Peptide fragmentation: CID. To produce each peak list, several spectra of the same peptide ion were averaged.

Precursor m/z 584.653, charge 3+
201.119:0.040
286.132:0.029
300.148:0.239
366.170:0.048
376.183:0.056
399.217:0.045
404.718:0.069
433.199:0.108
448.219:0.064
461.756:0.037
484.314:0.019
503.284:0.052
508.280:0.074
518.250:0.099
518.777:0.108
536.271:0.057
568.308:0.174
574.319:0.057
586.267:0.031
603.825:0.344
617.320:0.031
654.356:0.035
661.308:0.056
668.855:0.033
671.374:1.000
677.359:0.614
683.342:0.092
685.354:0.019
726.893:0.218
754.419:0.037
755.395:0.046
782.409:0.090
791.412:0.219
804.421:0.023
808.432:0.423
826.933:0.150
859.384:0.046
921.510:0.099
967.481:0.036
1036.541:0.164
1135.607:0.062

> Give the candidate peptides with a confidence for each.
#1 VAEVFAVDIHPAATVGR (99%)

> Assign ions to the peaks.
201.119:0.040 internal-TV
286.132:0.029 internal-AVD
300.148:0.239 b3
366.170:0.048 internal-DIH
376.183:0.056 internal-EVF
399.217:0.045 b4
404.718:0.069 y8^2+
433.199:0.108 internal-FAVD
448.219:0.064 unassigned
461.756:0.037 unassigned
484.314:0.019 unassigned
503.284:0.052 y5
508.280:0.074 unassigned
518.250:0.099 unassigned
518.777:0.108 y10^2+
536.271:0.057 unassigned
568.308:0.174 y11^2+
574.319:0.057 y6
586.267:0.031 unassigned
603.825:0.344 y12^2+
617.320:0.031 b6
654.356:0.035 y7-17
661.308:0.056 unassigned
668.855:0.033 unassigned
671.374:1.000 y7
677.359:0.614 y13^2+
683.342:0.092 unassigned
685.354:0.019 unassigned
726.893:0.218 y14^2+
754.419:0.037 unassigned
755.395:0.046 unassigned
782.409:0.090 y15-18^2+
791.412:0.219 y15^2+
804.421:0.023 unassigned
808.432:0.423 y8
826.933:0.150 y16^2+
859.384:0.046 unassigned
921.510:0.099 y9
967.481:0.036 unassigned
1036.541:0.164 y10
1135.607:0.062 y11

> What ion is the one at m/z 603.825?
The identity of the m/z 603.825 peak is y12^2+: the last 12 residues (AVDIHPAATVGR), charge 2+.